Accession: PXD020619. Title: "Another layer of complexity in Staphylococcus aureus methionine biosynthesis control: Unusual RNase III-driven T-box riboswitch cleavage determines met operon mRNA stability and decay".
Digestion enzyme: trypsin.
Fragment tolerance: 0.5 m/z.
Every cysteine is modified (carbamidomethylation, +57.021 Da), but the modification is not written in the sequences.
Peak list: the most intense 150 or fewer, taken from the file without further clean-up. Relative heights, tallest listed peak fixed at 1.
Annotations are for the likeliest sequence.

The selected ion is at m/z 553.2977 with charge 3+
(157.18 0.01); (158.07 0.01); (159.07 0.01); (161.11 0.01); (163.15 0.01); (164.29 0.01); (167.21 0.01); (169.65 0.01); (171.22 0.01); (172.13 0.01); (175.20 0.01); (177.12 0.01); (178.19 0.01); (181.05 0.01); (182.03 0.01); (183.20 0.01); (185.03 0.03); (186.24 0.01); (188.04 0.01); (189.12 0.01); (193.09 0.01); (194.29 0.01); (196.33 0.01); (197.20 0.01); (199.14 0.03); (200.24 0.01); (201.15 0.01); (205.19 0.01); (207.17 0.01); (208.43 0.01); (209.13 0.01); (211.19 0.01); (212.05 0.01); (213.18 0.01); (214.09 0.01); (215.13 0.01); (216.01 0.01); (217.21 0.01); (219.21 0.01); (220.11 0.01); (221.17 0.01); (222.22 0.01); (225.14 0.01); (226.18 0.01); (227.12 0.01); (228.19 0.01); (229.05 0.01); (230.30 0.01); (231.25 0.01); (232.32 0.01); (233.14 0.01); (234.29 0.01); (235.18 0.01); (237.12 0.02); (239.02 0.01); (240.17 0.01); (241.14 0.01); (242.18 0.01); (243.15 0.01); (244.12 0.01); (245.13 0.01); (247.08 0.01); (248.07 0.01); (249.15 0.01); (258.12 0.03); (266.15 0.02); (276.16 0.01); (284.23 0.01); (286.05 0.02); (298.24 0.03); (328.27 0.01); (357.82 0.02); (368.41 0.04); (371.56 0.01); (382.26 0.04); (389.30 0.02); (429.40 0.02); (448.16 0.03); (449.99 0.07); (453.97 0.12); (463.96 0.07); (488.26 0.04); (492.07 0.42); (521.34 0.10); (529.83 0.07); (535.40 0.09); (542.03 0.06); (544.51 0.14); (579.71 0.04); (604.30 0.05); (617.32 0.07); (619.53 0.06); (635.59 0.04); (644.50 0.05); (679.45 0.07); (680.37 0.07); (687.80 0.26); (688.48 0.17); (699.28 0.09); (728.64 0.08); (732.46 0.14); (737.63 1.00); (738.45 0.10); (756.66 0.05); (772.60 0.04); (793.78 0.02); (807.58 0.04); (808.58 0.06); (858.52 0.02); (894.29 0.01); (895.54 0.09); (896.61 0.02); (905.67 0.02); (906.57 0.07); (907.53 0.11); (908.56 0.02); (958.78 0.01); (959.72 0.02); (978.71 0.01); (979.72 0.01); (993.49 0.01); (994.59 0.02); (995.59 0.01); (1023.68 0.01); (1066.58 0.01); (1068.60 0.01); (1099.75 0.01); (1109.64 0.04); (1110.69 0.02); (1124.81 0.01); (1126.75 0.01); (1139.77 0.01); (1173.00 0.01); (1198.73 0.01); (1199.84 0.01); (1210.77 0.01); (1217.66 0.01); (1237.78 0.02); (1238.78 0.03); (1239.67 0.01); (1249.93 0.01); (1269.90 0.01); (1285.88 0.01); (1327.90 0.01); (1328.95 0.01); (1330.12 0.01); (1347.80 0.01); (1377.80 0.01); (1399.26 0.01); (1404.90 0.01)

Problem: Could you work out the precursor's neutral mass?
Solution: Take the m/z, subtract 1.00728, multiply what remains by 3, and you get 1656.871 Da.

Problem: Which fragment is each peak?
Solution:
389.30: y3+
488.26: y4+
617.32: y5+
732.46: y6+
895.54: y7+
448.16: y7++
1109.64: y9+
619.53: y10++
687.80: y11++
737.63: y12++
492.07: y12+++
529.83: y13+++
185.03: b2+
382.26: b7++
463.96: b8++
521.34: b9++
635.59: b11++
756.66: b13++
258.12: y2-H2O+
896.61: y7+ isotope
1110.69: y9+ isotope

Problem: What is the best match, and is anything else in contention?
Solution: {"AIVHKDVYDEVLEK": "99%"}

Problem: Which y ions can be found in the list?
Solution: y3, y4, y5, y6, y7, y9, y10, y11, y12 and y13.